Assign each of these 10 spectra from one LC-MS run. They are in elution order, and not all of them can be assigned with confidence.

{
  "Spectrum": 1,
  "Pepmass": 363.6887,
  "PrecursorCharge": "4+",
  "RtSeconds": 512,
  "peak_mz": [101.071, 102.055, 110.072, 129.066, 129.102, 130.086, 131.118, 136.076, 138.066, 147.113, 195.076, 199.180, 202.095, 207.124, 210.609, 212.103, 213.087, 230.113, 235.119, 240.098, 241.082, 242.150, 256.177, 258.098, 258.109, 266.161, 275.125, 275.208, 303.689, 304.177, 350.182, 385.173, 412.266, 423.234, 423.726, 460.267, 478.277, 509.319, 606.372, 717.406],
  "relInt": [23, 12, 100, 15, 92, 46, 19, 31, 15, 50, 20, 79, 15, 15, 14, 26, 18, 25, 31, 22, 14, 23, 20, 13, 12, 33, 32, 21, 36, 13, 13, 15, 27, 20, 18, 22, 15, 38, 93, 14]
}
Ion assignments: none
Interpretation: not identified
Measured neutral mass: 1450.726 Da

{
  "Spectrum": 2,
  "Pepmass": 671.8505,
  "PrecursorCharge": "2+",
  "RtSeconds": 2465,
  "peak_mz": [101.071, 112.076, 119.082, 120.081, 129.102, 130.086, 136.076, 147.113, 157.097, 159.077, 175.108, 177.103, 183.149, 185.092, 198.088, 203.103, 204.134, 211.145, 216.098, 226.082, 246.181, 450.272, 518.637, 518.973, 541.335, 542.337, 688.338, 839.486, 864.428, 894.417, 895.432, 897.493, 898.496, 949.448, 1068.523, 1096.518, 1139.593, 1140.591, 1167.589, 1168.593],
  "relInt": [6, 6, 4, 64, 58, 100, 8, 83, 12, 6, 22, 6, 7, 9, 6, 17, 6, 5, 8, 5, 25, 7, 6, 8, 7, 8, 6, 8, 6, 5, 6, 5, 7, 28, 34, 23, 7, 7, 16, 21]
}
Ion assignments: 147.113: y1, 246.181: y2, 450.272: y4, 897.493: y8, 1139.593: y10, 203.103: b2, 688.338: b6, 949.448: b9, 1096.518: b10, 129.102: y1-H2O, 130.086: y1-NH3, 185.092: b2-H2O, 175.108: a2, 1068.523: a10, 198.088: int(TN-H2O), 216.098: int(TN), 101.071: immonium Q, 120.081: immonium F, 898.496: y8 isotope, 1140.591: y10 isotope
Interpretation: TTNQSRGFGFVK selected as M+1
Confidence in the match: very strong
Other candidates: none
Molecular formula: C59H92N18O18 | From protein: DAZ-associated protein 1 (Dazap1, Q9JII5) | Position in protein: 46-57 | Measured neutral mass: 1341.686 Da (M+1 peak) | Order not fixed by the main ion series: N3-Q4, S5-R6, G7-F8

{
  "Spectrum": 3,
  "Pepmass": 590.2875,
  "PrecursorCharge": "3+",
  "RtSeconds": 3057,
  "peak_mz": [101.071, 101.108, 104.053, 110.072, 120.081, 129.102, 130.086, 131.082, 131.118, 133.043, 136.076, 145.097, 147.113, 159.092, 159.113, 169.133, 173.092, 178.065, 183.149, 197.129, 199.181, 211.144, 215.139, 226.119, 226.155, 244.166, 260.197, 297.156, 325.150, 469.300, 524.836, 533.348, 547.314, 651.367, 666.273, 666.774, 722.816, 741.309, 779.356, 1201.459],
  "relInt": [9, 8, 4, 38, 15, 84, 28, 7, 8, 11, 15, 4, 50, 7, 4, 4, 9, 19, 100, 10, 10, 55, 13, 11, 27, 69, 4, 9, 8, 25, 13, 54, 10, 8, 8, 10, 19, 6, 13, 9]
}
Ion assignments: 147.113: y1, 244.166: y2, 651.367: y5, 666.273: y10 2+, 722.816: y11 2+, 779.356: y12 2+, 211.144: b2, 129.102: y1-H2O, 130.086: y1-NH3, 226.155: y2-H2O, 183.149: a2, 101.108: immonium K, 104.053: immonium M, 110.072: immonium H, 133.043: immonium C(cam), 666.774: y10 2+ isotope
Interpretation: IPIIC[Carbamidomethyl]MC[Carbamidomethyl]NDRNHPK selected as M+1
Confidence in the match: strong
Other candidates: none
Molecular formula: C73H122N24O21S3 | From protein: Replication factor C subunit 1 (Rfc1, P35601) | Position in protein: 730-743 | Measured neutral mass: 1767.841 Da (M+1 peak) | Order not fixed by the main ion series: I1-P2, C5-D9, R10-H12

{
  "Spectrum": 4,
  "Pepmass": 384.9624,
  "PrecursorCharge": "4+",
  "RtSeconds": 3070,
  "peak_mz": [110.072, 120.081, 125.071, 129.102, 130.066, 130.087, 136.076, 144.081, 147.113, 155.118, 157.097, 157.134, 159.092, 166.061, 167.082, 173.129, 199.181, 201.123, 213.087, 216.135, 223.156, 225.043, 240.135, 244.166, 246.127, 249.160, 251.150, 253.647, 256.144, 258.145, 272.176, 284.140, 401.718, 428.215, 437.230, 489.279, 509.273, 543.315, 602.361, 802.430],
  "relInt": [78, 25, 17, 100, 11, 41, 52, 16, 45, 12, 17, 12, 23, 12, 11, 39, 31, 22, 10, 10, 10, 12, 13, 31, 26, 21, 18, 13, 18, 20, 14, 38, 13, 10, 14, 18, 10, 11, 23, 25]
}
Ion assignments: 147.113: y1, 802.430: y7, 401.718: y7 2+, 201.123: b2, 129.102: y1-H2O, 130.087: y1-NH3, 258.145: y2-H2O, 130.066: y2-NH3 2+, 173.129: a2, 428.215: int(PDSK), 437.230: int(WIH), 110.072: immonium H, 159.092: immonium W
Interpretation: LSPWIHPDSKVEK selected as M+1
Confidence in the match: moderate
Other candidates: none
Measured neutral mass: 1535.820 Da (M+1 peak)

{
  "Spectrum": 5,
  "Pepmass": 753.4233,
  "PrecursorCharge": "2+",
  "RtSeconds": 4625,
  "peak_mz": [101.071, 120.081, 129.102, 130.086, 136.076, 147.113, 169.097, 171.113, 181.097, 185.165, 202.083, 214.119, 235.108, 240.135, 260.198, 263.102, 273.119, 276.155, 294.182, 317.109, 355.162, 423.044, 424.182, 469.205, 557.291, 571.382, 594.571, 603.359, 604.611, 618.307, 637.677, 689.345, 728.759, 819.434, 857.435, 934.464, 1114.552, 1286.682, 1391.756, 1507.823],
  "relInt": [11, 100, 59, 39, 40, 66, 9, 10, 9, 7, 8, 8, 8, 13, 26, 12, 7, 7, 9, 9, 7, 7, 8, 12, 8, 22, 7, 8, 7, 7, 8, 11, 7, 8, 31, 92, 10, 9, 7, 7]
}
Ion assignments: 147.113: y1, 260.198: y2, 571.382: y5, 603.359: b5, 819.434: b7, 934.464: b8, 129.102: y1-H2O, 130.086: y1-NH3, 1114.552: b10-H2O, 136.076: immonium Y
Interpretation: RVYLATDDPTLLK selected as M+1
Confidence in the match: strong
Other candidates: none
Molecular formula: C68H113N17O21 | From protein: Alpha-(1,6)-fucosyltransferase (Fut8, Q9WTS2) | Position in protein: 403-415 | Measured neutral mass: 1504.832 Da (M+1 peak) | Order not fixed by the main ion series: R1-A5, T6-D7, P9-L11

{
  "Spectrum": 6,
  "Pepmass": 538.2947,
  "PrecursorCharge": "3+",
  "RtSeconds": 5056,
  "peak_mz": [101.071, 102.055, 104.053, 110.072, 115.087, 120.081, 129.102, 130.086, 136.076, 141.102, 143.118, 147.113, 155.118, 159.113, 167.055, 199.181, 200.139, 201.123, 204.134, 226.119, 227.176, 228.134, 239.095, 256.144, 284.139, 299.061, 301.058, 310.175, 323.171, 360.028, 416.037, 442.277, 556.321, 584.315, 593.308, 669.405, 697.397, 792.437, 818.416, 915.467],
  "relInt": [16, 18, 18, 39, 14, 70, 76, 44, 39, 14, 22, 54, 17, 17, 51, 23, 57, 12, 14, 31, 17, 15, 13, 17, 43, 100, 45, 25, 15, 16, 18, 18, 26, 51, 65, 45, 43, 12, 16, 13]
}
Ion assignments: 147.113: y1, 310.175: y2, 593.308: y4, 818.416: y6, 915.467: y7, 228.134: b2, 584.315: b5, 697.397: b6, 129.102: y1-H2O, 130.086: y1-NH3, 200.139: a2, 556.321: a5, 669.405: a6, 323.171: int(PPQ), 101.071: immonium Q, 102.055: immonium E, 136.076: immonium Y
Interpretation: NIAREIPPQPWYK selected as M+1
Confidence in the match: very strong
Other candidates: none
Molecular formula: C76H114N20O19 | From protein: Transmembrane 9 superfamily member 1 (Tm9sf1, Q9DBU0) | Position in protein: 449-461 | Measured neutral mass: 1611.862 Da (M+1 peak) | Order not fixed by the main ion series: N1-I2, A3-E5, P8-Q9, P10-W11

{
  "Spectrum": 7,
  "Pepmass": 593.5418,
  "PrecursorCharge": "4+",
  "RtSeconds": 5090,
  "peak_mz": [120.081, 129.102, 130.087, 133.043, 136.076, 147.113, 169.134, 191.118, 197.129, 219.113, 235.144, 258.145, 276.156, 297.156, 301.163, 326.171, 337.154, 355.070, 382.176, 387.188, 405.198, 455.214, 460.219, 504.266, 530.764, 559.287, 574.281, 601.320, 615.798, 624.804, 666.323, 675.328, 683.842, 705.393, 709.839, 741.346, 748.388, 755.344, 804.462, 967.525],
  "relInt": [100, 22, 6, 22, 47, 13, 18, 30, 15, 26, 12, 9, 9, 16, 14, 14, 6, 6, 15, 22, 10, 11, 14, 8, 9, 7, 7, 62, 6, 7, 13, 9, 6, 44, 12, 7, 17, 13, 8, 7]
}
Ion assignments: 147.113: y1, 276.156: y2, 405.198: y3, 504.266: y4, 601.320: y5, 301.163: y5 2+, 748.388: y6, 530.764: b10 2+, 574.281: b11 2+, 624.804: b12 2+, 675.328: b13 2+, 755.344: b14 2+, 129.102: y1-H2O, 130.087: y1-NH3, 258.145: y2-H2O, 387.188: y3-H2O, 337.154: b7-NH3 2+, 615.798: b12-H2O 2+, 666.323: b13-H2O 2+, 169.134: int(PV-CO), 197.129: int(PV), 326.171: int(PVE), 455.214: int(PVEE), 120.081: immonium F, 133.043: immonium C(cam)
Interpretation: KGSC[Carbamidomethyl]GLSRVDSTTC[Carbamidomethyl]LFPVEEK selected as M+1
Confidence in the match: very strong
Other candidates: none
Molecular formula: C99H164N28O35S2 | From protein: Glutamine--fructose-6-phosphate aminotransferase [isomerizing] 1 (Gfpt1, P47856) | Position in protein: 249-269 | Measured neutral mass: 2370.138 Da (M+1 peak) | Order not fixed by the main ion series: K1-D10

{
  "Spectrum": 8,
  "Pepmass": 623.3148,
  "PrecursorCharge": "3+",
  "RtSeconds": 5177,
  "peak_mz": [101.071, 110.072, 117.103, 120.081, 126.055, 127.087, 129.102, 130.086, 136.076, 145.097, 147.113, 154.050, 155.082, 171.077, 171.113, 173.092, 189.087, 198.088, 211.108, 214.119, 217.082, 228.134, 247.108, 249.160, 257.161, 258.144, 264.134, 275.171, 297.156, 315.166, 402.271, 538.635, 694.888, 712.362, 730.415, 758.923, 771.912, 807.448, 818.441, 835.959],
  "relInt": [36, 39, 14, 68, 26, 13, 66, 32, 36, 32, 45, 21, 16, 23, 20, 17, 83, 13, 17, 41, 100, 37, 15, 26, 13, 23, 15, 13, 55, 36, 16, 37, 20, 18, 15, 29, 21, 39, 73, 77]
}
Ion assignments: 147.113: y1, 275.171: y2, 818.441: y6, 217.082: b2, 129.102: y1-H2O, 130.086: y1-NH3, 257.161: y2-H2O, 258.144: y2-NH3, 189.087: a2, 101.071: immonium Q, 136.076: immonium Y
Interpretation: SEVQYIQEARNC[Carbamidomethyl]LQK selected as M+2
Confidence in the match: moderate
Other candidates: none
Measured neutral mass: 1866.923 Da (M+2 peak)

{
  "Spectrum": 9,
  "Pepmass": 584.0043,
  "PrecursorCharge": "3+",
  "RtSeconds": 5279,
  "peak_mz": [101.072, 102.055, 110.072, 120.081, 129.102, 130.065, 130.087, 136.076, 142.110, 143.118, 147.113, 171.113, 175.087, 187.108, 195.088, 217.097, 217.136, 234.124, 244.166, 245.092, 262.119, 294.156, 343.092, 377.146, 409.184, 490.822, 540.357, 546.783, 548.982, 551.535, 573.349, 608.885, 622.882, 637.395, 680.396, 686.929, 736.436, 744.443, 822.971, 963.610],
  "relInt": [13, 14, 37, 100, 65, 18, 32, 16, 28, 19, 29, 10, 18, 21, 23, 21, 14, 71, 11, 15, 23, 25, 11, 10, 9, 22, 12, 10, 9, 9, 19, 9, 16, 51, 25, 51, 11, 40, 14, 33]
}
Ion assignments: 147.113: y1, 490.822: y8 2+, 540.357: y9 2+, 608.885: y10 2+, 637.395: y11 2+, 686.929: y12 2+, 744.443: y13 2+, 262.119: b2, 377.146: b3, 129.102: y1-H2O, 130.087: y1-NH3, 963.610: y8-NH3, 245.092: b2-NH3, 234.124: a2, 195.088: int(GH), 294.156: int(VGH), 409.184: int(DVGH), 110.072: immonium H, 120.081: immonium F
Interpretation: NFDVGHVPIRLPRTK selected as M+1
Confidence in the match: very strong
Other candidates: none
Molecular formula: C79H129N25O20 | From protein: Methionine aminopeptidase 2 (Metap2, O08663) | Position in protein: 386-400 | Measured neutral mass: 1748.991 Da (M+1 peak) | Order not fixed by the main ion series: N1-F2, P8-T14

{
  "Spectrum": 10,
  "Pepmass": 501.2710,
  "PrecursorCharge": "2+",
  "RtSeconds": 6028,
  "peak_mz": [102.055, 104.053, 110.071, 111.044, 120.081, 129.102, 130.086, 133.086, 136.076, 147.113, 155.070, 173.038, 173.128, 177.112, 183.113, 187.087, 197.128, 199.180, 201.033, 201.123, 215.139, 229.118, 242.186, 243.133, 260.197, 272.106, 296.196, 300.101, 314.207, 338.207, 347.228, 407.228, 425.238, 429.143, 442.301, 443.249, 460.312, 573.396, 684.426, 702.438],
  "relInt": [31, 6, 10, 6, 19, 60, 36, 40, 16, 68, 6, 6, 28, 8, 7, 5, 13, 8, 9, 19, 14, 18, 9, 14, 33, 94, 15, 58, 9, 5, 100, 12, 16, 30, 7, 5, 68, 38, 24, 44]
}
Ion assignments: 147.113: y1, 260.197: y2, 347.228: y3, 460.312: y4, 573.396: y5, 702.438: y6, 201.033: b2, 300.101: b3, 429.143: b4, 129.102: y1-H2O, 130.086: y1-NH3, 242.186: y2-H2O, 442.301: y4-H2O, 684.426: y6-H2O, 173.038: a2, 272.106: a3, 173.128: int(IS-CO), 183.113: int(IS-H2O), 201.123: int(IS), 215.139: int(EI-CO), 229.118: int(VE), 243.133: int(EI), 296.196: int(IIS-H2O), 314.207: int(IIS), 443.249: int(EIIS), 102.055: immonium E
Interpretation: C[Pyro-carbamidomethyl]GVEIISLK
Confidence in the match: moderate
Other candidates: none
Measured neutral mass: 1000.527 Da

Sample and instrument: Organism(s): Mus musculus. Sample details: fraction: SAX fraction pH 11. enzyme=trypsin. The data were collected using HCD fragmentation.